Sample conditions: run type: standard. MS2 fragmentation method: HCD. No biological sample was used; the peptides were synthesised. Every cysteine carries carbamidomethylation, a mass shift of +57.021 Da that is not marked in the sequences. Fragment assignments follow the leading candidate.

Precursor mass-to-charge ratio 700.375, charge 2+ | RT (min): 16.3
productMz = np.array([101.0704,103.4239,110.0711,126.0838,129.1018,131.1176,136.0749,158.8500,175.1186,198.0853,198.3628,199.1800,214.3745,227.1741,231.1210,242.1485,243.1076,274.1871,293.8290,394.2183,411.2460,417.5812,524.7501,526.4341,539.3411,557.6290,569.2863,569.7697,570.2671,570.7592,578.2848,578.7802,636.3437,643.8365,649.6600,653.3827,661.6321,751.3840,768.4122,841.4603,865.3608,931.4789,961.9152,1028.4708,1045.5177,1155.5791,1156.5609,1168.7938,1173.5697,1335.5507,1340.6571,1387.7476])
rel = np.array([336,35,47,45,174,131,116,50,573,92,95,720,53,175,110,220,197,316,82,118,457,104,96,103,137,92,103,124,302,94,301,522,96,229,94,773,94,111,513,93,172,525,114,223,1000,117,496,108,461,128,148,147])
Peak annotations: 175.1186 = y1 +R; 274.1871 = y2 +V; 411.2460 = y3 +H; 539.3411 = y4 +K; 653.3827 = y5 +N; 768.4122 = y6 +D; 931.4789 = y7 +Y; 1045.5177 = y8 +N; 1173.5697 = y9 +Q; 643.8365 = y10^2+ +L; 227.1741 = b2 +IL; 394.2183 = y3-NH3; 751.3840 = y6-NH3; 1156.5609 = y9-NH3; 578.2848 = y9-H2O^2+; 578.7802 = y9-NH3^2+; 199.1800 = a2; 242.1485 = int LQ; 243.1076 = int QN; 101.0704 = Imm-Q; 110.0711 = Imm-H; 136.0749 = Imm-Y
Candidate peptides:
1. ILQNYDNKHVR | 99%
Modifications: none
Formula: C61H98N20O18
Theoretical neutral mass: 1398.7368 Da
Measured neutral mass: 1398.735 Da